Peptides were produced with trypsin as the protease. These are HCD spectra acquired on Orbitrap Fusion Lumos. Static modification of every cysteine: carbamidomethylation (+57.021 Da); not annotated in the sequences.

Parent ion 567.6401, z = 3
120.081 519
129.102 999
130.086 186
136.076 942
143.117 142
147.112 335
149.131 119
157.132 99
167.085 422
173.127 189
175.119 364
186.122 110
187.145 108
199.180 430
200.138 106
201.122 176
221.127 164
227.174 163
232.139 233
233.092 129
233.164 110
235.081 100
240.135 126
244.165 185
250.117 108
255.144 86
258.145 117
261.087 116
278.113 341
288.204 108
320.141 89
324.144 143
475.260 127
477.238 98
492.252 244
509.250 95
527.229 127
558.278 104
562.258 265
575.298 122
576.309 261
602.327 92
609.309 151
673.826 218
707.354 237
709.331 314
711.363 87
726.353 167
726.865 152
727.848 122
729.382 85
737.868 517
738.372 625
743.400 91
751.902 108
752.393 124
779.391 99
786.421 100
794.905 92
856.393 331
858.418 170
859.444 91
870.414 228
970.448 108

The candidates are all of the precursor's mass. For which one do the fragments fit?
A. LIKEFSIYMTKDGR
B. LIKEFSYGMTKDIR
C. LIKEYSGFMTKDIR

Which one? A, LIKEFSIYMTKDGR.

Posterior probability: 99%
Explained peaks:
  175.119 y1
  232.139 y2
  475.260 y4
  576.309 y5
  707.354 y6
  870.414 y7
  492.252 y8++
  609.309 y10++
  673.826 y11++
  737.868 y12++
  227.174 b2
  726.865 b12-NH3++
  199.180 a2
  120.081 immonium F
  136.076 immonium Y
  738.372 y12++ 13C